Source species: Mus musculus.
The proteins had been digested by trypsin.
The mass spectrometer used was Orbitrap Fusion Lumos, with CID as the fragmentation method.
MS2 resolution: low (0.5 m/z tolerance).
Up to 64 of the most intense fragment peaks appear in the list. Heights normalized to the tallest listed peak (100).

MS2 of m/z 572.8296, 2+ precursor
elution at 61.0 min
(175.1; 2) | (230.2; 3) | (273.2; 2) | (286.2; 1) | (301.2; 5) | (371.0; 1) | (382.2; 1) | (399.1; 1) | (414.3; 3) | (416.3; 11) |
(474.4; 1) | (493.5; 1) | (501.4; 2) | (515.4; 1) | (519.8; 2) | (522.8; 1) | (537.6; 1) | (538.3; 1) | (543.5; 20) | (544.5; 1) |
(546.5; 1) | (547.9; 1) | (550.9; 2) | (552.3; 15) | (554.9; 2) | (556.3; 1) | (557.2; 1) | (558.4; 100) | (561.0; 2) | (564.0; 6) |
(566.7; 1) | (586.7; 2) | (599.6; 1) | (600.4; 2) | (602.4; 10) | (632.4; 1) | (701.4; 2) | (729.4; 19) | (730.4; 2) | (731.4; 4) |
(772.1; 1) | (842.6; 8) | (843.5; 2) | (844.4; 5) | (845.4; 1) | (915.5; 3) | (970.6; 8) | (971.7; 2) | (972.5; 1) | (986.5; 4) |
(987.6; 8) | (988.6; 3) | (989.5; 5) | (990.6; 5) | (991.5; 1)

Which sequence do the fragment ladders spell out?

Precursor (2+) at m/z 572.8296: neutral mass 1143.645 Da.

Reading the y ions from the C-terminus, with water plus a proton (19.018) as the start:
y ion 416.3: +397.3 = an unread stretch
y ion 602.4: +186.1 = a gap that could be W, or A + D, or E + G, or S + V
y ion 731.4: +129.0 = E
y ion 844.4: +113.0 = L/I
Going from the last y ion to the whole peptide (MH+): 300.3 = A with the terminal +229.16

Starting from a proton (1.007), the b series reads from the N-terminus:
b1 301.2: +300.2 = A with the terminal +229.16
b2 414.3: +113.1 = L/I
b3 543.5: +129.2 = E
b4 600.4: +56.9 = G
b5 729.4: +129.0 = E
b6 842.6: +113.2 = L/I
b7 970.6: +128.0 = Q
What remains between the final b ion and the whole peptide (MH+, less water)? 156.0 = R

Result: [TMT6plex]-ALEGELQR, 1143.645 Da (calculated). The steps do not tell L from I, so the letters chosen there are not shown by the ladders.

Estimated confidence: 99%
Fragment annotation:
- 543.5: b3
- 729.4: b5
- 416.3: y3
- 602.4: y5
- 970.6: b7
- 842.6: b6
- 564.0: precursor-H2O++
- 844.4: y7
- 301.2: b1
- 731.4: y6
- 414.3: b2
- 730.4: b5 isotope
- 701.4: a5
- 600.4: b4
- 843.5: b6 isotope
- 971.7: b7 isotope
- 544.5: b3 isotope
- 845.4: y7 isotope